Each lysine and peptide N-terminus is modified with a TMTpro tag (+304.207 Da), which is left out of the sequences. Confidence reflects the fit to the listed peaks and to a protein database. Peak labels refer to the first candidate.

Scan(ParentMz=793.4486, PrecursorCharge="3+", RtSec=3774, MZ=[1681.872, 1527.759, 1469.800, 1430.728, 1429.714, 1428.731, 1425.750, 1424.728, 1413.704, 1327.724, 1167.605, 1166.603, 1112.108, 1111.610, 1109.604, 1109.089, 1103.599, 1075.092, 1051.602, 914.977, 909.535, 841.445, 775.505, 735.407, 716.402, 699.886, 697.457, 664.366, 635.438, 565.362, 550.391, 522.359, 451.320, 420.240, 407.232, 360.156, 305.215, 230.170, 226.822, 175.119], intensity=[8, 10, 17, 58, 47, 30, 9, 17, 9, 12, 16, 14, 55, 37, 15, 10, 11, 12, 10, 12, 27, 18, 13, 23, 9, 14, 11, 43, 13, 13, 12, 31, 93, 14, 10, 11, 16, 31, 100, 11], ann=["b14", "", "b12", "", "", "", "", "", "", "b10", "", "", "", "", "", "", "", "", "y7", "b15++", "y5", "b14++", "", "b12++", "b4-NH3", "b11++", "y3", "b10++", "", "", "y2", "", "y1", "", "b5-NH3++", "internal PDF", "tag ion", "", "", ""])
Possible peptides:
- SANRPPVVSDAAPDFVK (90%)
Mods: only the fixed ones
Chemical formula: C94[13C]14H174N24[15N]4O31
Mass error: -0.5 ppm
Measured neutral mass: 2377.324 Da
Termini: one end was not made by the enzyme
Residues the ladder does not order: S1-D10, P13-D14

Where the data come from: Cleavage enzyme: trypsin. The experiment used Orbitrap Fusion Lumos as its mass spectrometer.